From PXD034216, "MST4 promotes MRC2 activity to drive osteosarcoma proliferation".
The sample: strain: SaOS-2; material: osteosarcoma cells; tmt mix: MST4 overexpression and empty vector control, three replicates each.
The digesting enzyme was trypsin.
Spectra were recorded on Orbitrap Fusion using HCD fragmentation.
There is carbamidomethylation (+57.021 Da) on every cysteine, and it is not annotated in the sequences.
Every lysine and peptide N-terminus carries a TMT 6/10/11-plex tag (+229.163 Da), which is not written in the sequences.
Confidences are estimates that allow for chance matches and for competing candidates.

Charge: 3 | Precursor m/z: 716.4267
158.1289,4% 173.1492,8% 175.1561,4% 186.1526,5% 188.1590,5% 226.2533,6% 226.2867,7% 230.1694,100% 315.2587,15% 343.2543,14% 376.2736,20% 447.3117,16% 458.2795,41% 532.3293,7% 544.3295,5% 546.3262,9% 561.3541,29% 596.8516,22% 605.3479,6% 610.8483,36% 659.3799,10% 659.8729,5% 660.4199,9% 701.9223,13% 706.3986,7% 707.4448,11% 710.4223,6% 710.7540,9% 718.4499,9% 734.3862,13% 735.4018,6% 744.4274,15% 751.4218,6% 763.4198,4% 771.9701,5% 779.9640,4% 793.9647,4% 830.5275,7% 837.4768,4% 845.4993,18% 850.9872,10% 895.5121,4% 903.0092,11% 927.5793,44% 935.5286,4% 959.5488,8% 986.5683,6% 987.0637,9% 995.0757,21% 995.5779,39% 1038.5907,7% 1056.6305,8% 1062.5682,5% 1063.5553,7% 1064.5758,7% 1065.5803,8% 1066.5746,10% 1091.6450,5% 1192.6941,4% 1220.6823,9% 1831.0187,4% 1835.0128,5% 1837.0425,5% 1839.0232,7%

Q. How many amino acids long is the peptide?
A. It contains 13 residues.

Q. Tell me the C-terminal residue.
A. Lysine, K.

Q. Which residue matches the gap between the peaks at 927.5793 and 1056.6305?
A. The distance between the peaks is 129.0512, which fits the residue mass of glutamate (E), 129.0426.

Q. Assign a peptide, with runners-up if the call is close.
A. IDFEKEPLGVNAK
Match probability: 99%
Other contenders: nothing close

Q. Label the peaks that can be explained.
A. 230.1694 intact tag, 315.2587 a(1), 343.2543 b(1), 376.2736 y(1), 447.3117 y(2), 458.2795 b(2), 544.3295 y(3)-NH3, 546.3262 b(5)(2+), 561.3541 y(3), 605.3479 b(3), 610.8483 b(6)(2+), 659.3799 b(7)(2+), 660.4199 y(4), 706.3986 a(4), 707.4448 y(9)(2+), 710.4223 p-H2O(3+), 710.7540 p-NH3(3+), 734.3862 b(4), 744.4274 b(9)(2+), 763.4198 int FEKE, 771.9701 y(10)(2+), 793.9647 b(10)(2+), 830.5275 y(6), 845.4993 y(11)(2+), 850.9872 b(11)(2+), 903.0092 y(12)(2+), 927.5793 y(7), 1056.6305 y(8), 1091.6450 b(5), 1192.6941 a(6), 1220.6823 b(6)

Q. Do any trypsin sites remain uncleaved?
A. The chain stayed uncut after K5, which makes 1.

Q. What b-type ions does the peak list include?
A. b1, b2, b3, b4, b5, b6, b7, b9, b10 and b11.